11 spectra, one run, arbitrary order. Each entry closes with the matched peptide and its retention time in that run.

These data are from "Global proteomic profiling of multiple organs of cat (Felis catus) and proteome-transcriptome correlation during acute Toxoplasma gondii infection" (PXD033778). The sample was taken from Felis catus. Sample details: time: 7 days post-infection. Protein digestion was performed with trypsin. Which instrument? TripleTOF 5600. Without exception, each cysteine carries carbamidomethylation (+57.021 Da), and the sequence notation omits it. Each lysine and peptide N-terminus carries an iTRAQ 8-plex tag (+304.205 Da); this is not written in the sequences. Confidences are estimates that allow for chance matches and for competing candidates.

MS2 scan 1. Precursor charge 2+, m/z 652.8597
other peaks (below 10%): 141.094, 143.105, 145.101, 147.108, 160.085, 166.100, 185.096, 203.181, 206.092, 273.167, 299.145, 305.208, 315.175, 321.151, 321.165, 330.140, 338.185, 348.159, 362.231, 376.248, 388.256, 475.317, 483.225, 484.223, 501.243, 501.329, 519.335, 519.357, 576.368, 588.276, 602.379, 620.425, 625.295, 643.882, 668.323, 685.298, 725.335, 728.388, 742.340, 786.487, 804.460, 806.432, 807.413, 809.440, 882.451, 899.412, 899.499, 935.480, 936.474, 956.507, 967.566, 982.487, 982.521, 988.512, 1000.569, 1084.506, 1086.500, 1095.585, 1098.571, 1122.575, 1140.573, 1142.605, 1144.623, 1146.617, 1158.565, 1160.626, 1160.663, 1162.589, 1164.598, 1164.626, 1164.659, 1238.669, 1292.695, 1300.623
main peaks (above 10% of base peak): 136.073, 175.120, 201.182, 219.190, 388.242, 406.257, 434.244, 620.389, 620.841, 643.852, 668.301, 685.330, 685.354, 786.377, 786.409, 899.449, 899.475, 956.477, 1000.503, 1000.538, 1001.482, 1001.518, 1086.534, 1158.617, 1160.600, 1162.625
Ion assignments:
| m/z | ion |
|---|---|
| 175.120 | y1 +R |
| 338.185 | y2 +Y |
| 501.243 | y3 +Y |
| 588.276 | y4 +S |
| 685.330 | y5 +P |
| 786.377 | y6 +T |
| 899.475 | y7 +L |
| 406.257 | b1 +T |
| 519.335 | b2 +L |
| 620.389 | b3 +T |
| 321.151 | y2-NH3 |
| 484.223 | y3-NH3 |
| 668.301 | y5-NH3 |
| 882.451 | y7-NH3 |
| 501.329 | b2-H2O |
| 602.379 | b3-H2O |
| 643.852 | precursor-H2O²⁺ |
| 136.073 | Imm-Y |
Call: TLTPSYYR [confident, 99%]
Elution time: 21.4 minutes

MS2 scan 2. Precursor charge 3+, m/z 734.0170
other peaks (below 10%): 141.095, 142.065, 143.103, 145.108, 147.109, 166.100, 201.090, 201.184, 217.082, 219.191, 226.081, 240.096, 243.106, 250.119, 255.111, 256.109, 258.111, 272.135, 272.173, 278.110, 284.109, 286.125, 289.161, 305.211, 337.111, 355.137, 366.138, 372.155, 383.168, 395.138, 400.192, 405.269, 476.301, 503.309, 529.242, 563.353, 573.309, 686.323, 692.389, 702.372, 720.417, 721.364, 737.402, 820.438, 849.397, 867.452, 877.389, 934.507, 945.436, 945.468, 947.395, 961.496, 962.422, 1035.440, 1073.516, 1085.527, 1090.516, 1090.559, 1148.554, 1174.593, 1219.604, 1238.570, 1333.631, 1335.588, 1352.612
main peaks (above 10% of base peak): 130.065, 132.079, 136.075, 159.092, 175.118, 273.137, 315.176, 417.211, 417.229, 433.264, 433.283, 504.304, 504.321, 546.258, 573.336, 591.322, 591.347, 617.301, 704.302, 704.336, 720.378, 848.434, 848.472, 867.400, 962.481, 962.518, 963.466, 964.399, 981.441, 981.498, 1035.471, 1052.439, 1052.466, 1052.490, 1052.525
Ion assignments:
| m/z | ion |
|---|---|
| 175.118 | y1 +R |
| 289.161 | y2 +N |
| 546.258 | y4 +EQ |
| 617.301 | y5 +A |
| 704.336 | y6 +S |
| 867.400 | y7 +Y |
| 981.441 | y8 +N |
| 1052.466 | y9 +A |
| 1238.570 | y10 +W |
| 1352.612 | y11 +N |
| 433.264 | b1 +Q |
| 504.304 | b2 +A |
| 591.347 | b3 +S |
| 720.378 | b4 +E |
| 848.434 | b5 +Q |
| 962.481 | b6 +N |
| 1148.554 | b7 +W |
| 1219.604 | b8 +A |
| 1333.631 | b9 +N |
| 272.135 | y2-NH3 |
| 400.192 | y3-NH3 |
| 529.242 | y4-NH3 |
| 686.323 | y6-H2O |
| 849.397 | y7-H2O |
| 964.399 | y8-NH3 |
| 1035.440 | y9-NH3 |
| 1335.588 | y11-NH3 |
| 573.336 | b3-H2O |
| 702.372 | b4-H2O |
| 945.468 | b6-NH3 |
| 405.269 | a1 |
| 563.353 | a3 |
| 692.389 | a4 |
| 820.438 | a5 |
| 217.082 | internal SE |
| 243.106 | internal QN |
| 136.075 | Imm-Y |
| 159.092 | Imm-W |
| 305.211 | tag ion |
Call: QASEQNWANYSAEQNR [confident, 99%]
Elution time: 21.1 minutes

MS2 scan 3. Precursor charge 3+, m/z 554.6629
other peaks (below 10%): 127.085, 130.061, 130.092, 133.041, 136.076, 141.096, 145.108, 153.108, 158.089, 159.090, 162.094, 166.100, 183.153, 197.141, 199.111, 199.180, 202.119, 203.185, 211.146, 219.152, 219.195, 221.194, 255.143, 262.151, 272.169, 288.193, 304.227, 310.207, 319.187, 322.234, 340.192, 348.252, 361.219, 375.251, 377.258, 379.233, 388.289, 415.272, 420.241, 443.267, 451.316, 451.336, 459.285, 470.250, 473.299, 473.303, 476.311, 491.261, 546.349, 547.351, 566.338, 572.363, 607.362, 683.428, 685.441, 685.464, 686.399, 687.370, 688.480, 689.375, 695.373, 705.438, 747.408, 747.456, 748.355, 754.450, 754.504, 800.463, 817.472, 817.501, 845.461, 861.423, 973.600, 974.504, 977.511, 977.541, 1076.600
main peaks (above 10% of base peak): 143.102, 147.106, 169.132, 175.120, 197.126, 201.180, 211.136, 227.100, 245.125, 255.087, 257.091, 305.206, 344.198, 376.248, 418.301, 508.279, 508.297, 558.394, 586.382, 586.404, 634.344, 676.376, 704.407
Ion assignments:
| m/z | ion |
|---|---|
| 175.120 | y1 +R |
| 262.151 | y2 +S |
| 361.219 | y3 +V |
| 508.279 | y4 +F |
| 607.362 | y5 +V |
| 704.407 | y6 +P |
| 817.501 | y7 +L |
| 977.511 | y8 +C |
| 1076.600 | y9 +V |
| 376.248 | b1 +A |
| 473.303 | b2 +P |
| 586.382 | b3 +L |
| 685.464 | b4 +V |
| 245.125 | y2-NH3 |
| 344.198 | y3-NH3 |
| 491.261 | y4-NH3 |
| 686.399 | y6-H2O |
| 687.370 | y6-NH3 |
| 800.463 | y7-NH3 |
| 348.252 | a1 |
| 558.394 | a3 |
| 443.267 | internal PVFV |
Call: APLVCLPVFVSR [confident, 99%]
Elution time: 44.7 minutes

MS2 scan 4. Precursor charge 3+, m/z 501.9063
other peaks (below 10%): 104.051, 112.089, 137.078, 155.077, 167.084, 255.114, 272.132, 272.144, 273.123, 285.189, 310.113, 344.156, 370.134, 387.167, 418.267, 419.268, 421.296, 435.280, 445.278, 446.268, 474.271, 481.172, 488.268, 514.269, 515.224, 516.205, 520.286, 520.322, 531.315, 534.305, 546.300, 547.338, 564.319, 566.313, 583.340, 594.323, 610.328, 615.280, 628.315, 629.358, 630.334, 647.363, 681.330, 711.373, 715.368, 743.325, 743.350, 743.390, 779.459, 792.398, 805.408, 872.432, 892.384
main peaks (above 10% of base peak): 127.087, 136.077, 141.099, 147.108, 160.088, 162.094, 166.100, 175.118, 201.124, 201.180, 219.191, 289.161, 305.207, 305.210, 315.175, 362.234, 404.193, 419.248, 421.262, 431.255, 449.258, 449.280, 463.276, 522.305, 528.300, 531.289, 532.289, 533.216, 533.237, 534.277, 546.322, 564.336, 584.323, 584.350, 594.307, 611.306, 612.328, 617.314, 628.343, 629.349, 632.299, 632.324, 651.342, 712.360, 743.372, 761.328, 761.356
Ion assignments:
| m/z | ion |
|---|---|
| 175.118 | y1 +R |
| 289.161 | y2 +N |
| 404.193 | y3 +D |
| 533.237 | y4 +E |
| 632.299 | y5 +V |
| 892.384 | y7 +ME |
| 362.234 | b1 +G |
| 612.328 | b3 +SY |
| 743.372 | b4 +M |
| 272.132 | y2-NH3 |
| 387.167 | y3-NH3 |
| 515.224 | y4-H2O |
| 516.205 | y4-NH3 |
| 615.280 | y5-NH3 |
| 743.325 | y6-H2O |
| 431.255 | b2-H2O |
| 594.323 | b3-H2O |
| 104.051 | Imm-M |
| 136.077 | Imm-Y |
| 305.210 | tag ion |
Call: GSYMEVEDNR [confident, 99%]
Elution time: 18.9 minutes

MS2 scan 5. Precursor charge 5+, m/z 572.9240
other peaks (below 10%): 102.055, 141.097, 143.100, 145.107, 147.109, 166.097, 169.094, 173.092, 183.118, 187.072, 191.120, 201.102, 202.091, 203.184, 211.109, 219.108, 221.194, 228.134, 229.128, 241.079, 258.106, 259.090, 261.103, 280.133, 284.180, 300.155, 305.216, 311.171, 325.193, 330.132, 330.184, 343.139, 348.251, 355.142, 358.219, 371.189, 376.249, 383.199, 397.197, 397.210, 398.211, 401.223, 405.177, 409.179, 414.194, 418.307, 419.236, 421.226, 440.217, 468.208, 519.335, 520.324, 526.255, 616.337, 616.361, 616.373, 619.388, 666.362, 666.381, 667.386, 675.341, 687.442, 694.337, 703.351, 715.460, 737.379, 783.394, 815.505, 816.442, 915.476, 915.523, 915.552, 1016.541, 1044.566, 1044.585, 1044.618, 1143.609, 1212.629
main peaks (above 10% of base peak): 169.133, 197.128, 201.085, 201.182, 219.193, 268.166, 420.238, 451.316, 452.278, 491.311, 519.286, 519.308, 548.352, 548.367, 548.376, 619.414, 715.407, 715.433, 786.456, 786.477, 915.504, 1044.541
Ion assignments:
| m/z | ion |
|---|---|
| 451.316 | y1 +K |
| 548.367 | y2 +P |
| 619.414 | y3 +A |
| 420.238 | b1 +D |
| 519.308 | b2 +V |
| 616.361 | b3 +P |
| 715.433 | b4 +V |
| 786.456 | b5 +A |
| 915.504 | b6 +E |
| 1044.541 | b7 +E |
| 1143.609 | b8 +V |
| 715.407 | y11-NH3²⁺ |
| 1212.629 | b9-H2O |
| 491.311 | a2 |
| 258.106 | internal AGE |
| 268.166 | internal PVA |
| 300.155 | internal VAE |
| 311.171 | internal NPV |
| 371.189 | internal AGEL |
| 405.177 | internal FAGE |
| 414.194 | internal GELN |
| 102.055 | Imm-E |
Call: DVPVAEEVSALFAGELNPVAPK [confident, 99%]
Elution time: 54.8 minutes

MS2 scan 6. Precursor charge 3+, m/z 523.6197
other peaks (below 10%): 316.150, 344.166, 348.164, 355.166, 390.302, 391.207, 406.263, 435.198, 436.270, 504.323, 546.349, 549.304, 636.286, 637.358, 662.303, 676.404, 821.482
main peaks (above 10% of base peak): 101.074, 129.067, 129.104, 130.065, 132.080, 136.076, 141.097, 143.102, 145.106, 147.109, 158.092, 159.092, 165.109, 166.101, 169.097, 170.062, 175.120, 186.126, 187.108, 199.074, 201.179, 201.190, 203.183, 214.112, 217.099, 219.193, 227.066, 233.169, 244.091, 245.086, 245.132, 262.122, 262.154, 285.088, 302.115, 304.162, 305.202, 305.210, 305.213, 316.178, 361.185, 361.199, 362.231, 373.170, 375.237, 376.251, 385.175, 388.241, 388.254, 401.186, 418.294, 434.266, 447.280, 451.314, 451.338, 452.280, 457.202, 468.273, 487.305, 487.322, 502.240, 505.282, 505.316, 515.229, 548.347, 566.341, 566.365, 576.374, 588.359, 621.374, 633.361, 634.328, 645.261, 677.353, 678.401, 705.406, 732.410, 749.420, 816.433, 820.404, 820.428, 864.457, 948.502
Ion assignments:
| m/z | ion |
|---|---|
| 175.120 | y1 +R |
| 262.154 | y2 +S |
| 375.237 | y3 +I |
| 621.374 | y5 +VF |
| 678.401 | y6 +G |
| 749.420 | y7 +A |
| 864.457 | y8 +D |
| 418.294 | b1 +L |
| 576.374 | b3 +SA |
| 705.406 | b4 +E |
| 820.428 | b5 +D |
| 948.502 | b7 +AG |
| 158.092 | y1-NH3 |
| 505.282 | y4-NH3 |
| 732.410 | y7-NH3 |
| 487.322 | b2-H2O |
| 390.302 | a1 |
| 305.213 | tag ion |
Call: LSAEDAGVFISR [probable, 90%]
Elution time: 32.1 minutes

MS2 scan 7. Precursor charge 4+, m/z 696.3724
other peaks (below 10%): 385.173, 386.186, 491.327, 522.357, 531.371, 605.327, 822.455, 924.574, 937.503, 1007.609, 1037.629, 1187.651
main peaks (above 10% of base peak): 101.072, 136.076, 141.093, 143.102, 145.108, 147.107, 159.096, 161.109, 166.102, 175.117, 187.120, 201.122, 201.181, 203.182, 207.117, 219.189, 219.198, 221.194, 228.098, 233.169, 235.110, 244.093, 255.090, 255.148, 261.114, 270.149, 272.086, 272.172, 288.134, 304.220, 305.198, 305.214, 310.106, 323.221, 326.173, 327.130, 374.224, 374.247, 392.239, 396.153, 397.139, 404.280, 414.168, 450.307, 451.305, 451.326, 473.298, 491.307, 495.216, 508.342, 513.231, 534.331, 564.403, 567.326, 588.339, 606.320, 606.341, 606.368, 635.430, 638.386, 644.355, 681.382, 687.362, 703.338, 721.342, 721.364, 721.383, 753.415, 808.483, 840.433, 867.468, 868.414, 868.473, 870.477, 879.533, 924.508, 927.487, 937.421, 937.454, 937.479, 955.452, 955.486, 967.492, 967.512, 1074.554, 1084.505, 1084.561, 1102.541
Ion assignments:
| m/z | ion |
|---|---|
| 451.326 | y1 +K |
| 564.403 | y2 +L |
| 635.430 | y3 +A |
| 1037.629 | y7 |
| 392.239 | b1 +S |
| 491.307 | b2 +V |
| 606.341 | b3 +D |
| 721.364 | b4 +D |
| 955.452 | b6 +FS |
| 1102.541 | b7 +F |
| 473.298 | b2-H2O |
| 588.339 | b3-H2O |
| 937.454 | b6-H2O |
| 1084.505 | b7-H2O |
| 101.072 | Imm-Q |
| 305.214 | tag ion |
Call: SVDDFSFIDQTSVLDSSALK [confident, 99%]
Elution time: 46.4 minutes

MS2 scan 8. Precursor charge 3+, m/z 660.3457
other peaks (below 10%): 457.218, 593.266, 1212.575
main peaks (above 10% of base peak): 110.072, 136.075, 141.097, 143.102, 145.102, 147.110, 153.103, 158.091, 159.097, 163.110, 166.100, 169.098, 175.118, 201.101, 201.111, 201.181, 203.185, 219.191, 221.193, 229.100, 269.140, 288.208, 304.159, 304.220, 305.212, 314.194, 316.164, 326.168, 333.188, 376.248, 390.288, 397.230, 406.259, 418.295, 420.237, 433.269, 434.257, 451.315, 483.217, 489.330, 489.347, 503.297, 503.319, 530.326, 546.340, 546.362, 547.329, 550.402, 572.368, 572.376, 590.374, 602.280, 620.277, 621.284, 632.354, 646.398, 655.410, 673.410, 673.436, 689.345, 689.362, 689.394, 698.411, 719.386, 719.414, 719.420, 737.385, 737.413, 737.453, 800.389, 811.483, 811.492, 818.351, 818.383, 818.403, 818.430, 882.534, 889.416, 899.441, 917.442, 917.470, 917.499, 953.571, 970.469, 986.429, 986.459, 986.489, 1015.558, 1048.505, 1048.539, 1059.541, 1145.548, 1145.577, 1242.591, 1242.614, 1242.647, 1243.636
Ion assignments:
| m/z | ion |
|---|---|
| 175.118 | y1 +R |
| 333.188 | y3 +AS |
| 503.297 | y5 +GL |
| 689.362 | y7 +GE |
| 818.403 | y8 +E |
| 917.470 | y9 +V |
| 1048.505 | y10 +M |
| 1145.548 | y11 +P |
| 1242.614 | y12 +P |
| 418.295 | b1 +L |
| 489.330 | b2 +A |
| 590.374 | b3 +T |
| 737.413 | b4 +M(+15.99) |
| 158.091 | y1-NH3 |
| 316.164 | y3-NH3 |
| 800.389 | y8-H2O |
| 899.441 | y9-H2O |
| 572.368 | b3-H2O |
| 719.414 | b4-H2O |
| 305.212 | tag ion |
Call: LATM(+15.99)PPMVEGEGLASR [confident, 99%]
Elution time: 29.2 minutes

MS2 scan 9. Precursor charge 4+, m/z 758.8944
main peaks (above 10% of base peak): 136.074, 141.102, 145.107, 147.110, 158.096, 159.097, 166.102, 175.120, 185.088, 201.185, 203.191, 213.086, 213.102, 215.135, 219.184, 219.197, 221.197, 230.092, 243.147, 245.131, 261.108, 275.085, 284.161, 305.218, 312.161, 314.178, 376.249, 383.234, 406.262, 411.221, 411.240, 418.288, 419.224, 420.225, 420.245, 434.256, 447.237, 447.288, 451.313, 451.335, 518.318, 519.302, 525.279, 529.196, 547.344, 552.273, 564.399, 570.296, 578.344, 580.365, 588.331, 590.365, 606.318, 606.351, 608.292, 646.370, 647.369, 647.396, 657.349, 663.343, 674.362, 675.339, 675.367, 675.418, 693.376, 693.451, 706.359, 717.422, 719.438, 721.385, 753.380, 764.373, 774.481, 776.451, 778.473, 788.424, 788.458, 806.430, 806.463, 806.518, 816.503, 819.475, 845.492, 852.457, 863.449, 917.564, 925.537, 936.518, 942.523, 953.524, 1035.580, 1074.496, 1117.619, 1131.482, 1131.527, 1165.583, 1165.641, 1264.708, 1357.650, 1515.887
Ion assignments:
| m/z | ion |
|---|---|
| 451.313 | y1 +K |
| 564.399 | y2 +L |
| 693.451 | y3 +E |
| 806.518 | y4 +L |
| 1035.580 | y6 +DN |
| 1264.708 | y8 +QT |
| 420.245 | b1 +D |
| 519.302 | b2 +V |
| 606.351 | b3 +S |
| 693.376 | b4 +S |
| 806.463 | b5 +L |
| 953.524 | b6 +F |
| 1165.583 | b8 +PD |
| 588.331 | b3-H2O |
| 675.367 | b4-H2O |
| 788.458 | b5-H2O |
| 578.344 | a3 |
| 411.221 | internal PDVV |
Call: DVSSLFPDVVNCMQTDNLELK [confident, 99%]
Elution time: 50.1 minutes

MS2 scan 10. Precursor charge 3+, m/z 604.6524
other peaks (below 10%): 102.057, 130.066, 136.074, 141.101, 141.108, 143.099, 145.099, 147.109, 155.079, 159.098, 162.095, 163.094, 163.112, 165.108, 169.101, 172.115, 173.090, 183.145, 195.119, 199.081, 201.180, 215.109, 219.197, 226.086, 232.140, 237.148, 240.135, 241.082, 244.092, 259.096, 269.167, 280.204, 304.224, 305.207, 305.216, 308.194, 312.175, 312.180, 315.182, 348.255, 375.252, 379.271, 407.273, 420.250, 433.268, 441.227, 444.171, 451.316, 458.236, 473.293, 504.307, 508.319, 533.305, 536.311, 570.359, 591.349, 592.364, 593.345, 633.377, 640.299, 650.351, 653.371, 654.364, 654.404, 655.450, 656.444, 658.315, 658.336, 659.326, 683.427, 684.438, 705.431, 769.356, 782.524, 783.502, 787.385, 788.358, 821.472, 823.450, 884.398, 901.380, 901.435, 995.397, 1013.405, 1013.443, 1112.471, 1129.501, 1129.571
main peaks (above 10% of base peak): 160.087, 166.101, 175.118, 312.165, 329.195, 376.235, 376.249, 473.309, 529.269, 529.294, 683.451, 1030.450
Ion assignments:
| m/z | ion |
|---|---|
| 175.118 | y1 +R |
| 232.140 | y2 +G |
| 329.195 | y3 +P |
| 458.236 | y4 +E |
| 529.269 | y5 +A |
| 658.315 | y6 +E |
| 1030.450 | y9 +ENE |
| 1129.501 | y10 +V |
| 376.249 | b1 +A |
| 473.309 | b2 +P |
| 570.359 | b3 +P |
| 683.451 | b4 +L |
| 312.165 | y3-NH3 |
| 640.299 | y6-H2O |
| 769.356 | y7-H2O |
| 1013.405 | y9-NH3 |
| 1112.471 | y10-NH3 |
| 348.255 | a1 |
| 244.092 | internal EN |
| 308.194 | internal PPL |
| 444.171 | internal NEEA |
| 536.311 | internal PPLVE |
| 650.351 | internal PPLVEN |
Call: APPLVENEEAEPGR [confident, 99%]
Elution time: 21.4 minutes

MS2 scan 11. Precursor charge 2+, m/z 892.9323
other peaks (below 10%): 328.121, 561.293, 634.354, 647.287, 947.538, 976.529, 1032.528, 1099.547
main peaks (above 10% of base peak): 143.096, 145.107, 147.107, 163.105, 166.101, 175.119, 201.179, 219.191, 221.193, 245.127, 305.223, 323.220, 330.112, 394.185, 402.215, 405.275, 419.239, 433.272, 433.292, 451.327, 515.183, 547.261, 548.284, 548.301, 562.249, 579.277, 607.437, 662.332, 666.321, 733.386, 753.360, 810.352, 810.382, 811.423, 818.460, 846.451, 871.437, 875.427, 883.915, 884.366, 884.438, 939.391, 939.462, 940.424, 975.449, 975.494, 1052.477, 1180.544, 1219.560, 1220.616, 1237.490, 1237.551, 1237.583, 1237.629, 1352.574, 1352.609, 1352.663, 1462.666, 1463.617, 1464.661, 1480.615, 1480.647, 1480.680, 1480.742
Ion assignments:
| m/z | ion |
|---|---|
| 175.119 | y1 +R |
| 419.239 | y3 +PF |
| 579.277 | y4 +C |
| 810.352 | y7 +GSS |
| 939.391 | y8 +E |
| 1052.477 | y9 +L |
| 1180.544 | y11 +GA |
| 1237.551 | y12 +G |
| 1352.574 | y13 +D |
| 433.272 | b1 +Q |
| 548.301 | b2 +D |
| 662.332 | b4 +GG |
| 733.386 | b5 +A |
| 846.451 | b6 +L |
| 975.494 | b7 +E |
| 1032.528 | b8 +G |
| 402.215 | y3-NH3 |
| 562.249 | y4-NH3 |
| 1219.560 | y12-H2O |
| 405.275 | a1 |
| 818.460 | a6 |
| 883.915 | precursor-H2O²⁺ |
Call: QDGGALEGSSCPFR [confident, 99%]
Elution time: 21.9 minutes